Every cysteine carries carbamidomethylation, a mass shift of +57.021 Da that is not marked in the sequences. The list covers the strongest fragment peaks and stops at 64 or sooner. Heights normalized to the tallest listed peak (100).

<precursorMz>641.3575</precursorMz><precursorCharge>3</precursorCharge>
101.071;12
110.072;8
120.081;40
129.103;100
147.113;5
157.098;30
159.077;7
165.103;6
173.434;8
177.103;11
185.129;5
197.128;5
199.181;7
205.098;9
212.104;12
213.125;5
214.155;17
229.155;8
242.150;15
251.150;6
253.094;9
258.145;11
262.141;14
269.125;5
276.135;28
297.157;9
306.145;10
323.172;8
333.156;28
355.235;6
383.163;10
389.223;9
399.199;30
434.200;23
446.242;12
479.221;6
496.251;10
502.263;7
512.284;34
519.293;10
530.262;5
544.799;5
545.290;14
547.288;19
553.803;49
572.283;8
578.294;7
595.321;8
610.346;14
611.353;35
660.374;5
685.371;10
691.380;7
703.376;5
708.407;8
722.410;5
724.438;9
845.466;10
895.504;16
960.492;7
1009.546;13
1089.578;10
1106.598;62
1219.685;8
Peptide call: GVTGFQILPNGNIVLHDK
Assignment confidence: confident
Alternative assignments: none in contention
Mods: none | Molecular formula: C87H140N24O25 | Calculated monoisotopic mass: 1921.0421 Da | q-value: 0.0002 | Residues the ladder does not order: G1-V2, G4-I7, G11-N12
Annotated peaks:
  129.10 a2
  1106.60 y10
  553.80 y10 2+
  120.08 imm F
  611.35 y5
  512.28 y4
  157.10 b2
  399.20 y3
  333.16 internal GFQ
  276.14 internal FQ
  214.16 internal QI-CO
  895.50 y8
  242.15 internal QI
  262.14 y2
  610.35 y11 2+
  545.29 y10-NH3 2+
  1009.55 y9
  101.07 imm Q
  212.10 internal PN
  446.24 internal GFQI
  177.10 internal GF-CO
  258.15 b3
  306.15 internal TGF
  685.37 b7-H2O
  1089.58 y10-NH3
  496.25 internal PNGNI
  297.16 b4-H2O
  724.44 y6
  253.09 internal HD
  205.10 internal GF
  595.32 internal PNGNIV
  572.28 b6-H2O
  110.07 imm H
  1219.69 y11
  159.08 internal TG
  355.24 internal QIL
  251.15 internal LH
  147.11 y1
  269.13 internal PNG
  544.80 y10-H2O 2+
  703.38 b7
  722.41 y13-NH3 2+

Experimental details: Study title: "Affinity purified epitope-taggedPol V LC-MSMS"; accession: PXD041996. Species: Arabidopsis thaliana. Sample conditions: strain: T87 cell line; material: cultured cells; genotype: stably expressing 3xFLAG-10xHis-NRPE1 and GFP; extract: anti-FLAG affinity purified Pol V complex; medium: JPL3 medium. The protease here was trypsin. For these measurements the instrument was Q Exactive and fragmentation was done by HCD.